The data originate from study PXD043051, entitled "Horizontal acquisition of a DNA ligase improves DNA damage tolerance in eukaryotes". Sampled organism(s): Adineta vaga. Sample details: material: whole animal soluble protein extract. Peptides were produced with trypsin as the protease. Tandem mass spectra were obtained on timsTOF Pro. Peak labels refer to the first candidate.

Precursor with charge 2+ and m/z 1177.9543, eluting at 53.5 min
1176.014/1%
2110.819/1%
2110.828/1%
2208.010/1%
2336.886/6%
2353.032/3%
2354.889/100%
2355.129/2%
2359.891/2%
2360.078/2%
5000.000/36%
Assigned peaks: 2354.89 precursor+; 2110.82 y17+
Top candidate: EDYSDTGSC(+57.02)WDYFSHDQSR
ID confidence: tentative